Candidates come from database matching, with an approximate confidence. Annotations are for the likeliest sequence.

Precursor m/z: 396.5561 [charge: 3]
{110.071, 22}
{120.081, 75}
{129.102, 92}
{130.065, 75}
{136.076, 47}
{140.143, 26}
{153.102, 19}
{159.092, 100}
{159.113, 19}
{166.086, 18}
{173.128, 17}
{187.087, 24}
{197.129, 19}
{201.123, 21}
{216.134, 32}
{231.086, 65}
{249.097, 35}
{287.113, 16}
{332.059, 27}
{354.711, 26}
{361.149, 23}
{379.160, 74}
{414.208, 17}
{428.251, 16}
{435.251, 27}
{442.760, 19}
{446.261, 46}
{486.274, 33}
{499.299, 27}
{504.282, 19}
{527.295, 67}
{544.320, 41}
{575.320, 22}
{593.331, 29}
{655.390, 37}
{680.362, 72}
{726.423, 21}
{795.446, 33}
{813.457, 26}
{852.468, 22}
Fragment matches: 159.092: immonium W; 354.711: b(7)-H2O(2+); 414.208: b(4); 499.299: a(5); 527.295: b(5); 655.390: b(6); 726.423: b(7)
ID: GERALKAWSVA (prob. 0.90)
Calculated monoisotopic mass: 1186.6459 Da
Share of listed intensity explained: 20%
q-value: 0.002
From protein: Albumin (ALB, P02769)
Precursor neutral mass: 1186.646 Da
Order not shown by the fragments: G1-A4, W8-A11

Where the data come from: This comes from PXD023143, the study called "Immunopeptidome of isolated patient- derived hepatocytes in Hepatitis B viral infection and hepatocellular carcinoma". The biological source of the sample is Homo sapiens. Conditions of this sample: extract: HLA-I bound peptides (immunoprecipitation). Protease digestion: not performed. Instrument: Orbitrap Fusion Lumos (fragmentation by HCD).